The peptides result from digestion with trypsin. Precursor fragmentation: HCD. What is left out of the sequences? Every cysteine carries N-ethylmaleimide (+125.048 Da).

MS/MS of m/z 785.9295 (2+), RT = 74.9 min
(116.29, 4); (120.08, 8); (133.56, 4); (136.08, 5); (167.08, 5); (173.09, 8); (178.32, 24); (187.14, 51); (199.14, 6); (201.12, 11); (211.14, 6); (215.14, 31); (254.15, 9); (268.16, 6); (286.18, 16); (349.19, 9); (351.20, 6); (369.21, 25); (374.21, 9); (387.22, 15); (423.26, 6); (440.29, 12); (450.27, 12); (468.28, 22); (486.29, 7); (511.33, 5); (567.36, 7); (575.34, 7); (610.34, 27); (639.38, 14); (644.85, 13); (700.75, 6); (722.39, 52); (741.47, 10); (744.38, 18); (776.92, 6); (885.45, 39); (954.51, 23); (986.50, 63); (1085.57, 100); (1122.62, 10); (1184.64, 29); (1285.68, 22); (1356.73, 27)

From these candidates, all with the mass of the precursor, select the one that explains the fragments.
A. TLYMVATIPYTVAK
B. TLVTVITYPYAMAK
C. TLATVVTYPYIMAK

TLATVVTYPYIMAK, labeled C. Totals of matched b and y ions: 2 for A, 3 for B and 12 for C.

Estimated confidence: 99%
Annotated peaks:
y3 +MAK: 349.19
y6 +PYI: 722.39
y7 +Y: 885.45
y8 +T: 986.50
y9 +V: 1085.57
y10 +V: 1184.64
y11 +T: 1285.68
y12 +A: 1356.73
b2 +TL: 215.14
b3 +A: 286.18
b4 +T: 387.22
b5 +V: 486.29
y2-NH3: 201.12
b3-H2O: 268.16
b4-H2O: 369.21
b5-H2O: 468.28
a2: 187.14
precursor-H2O(2+): 776.92
int AT: 173.09
int PYI: 374.21
imm(Y): 136.08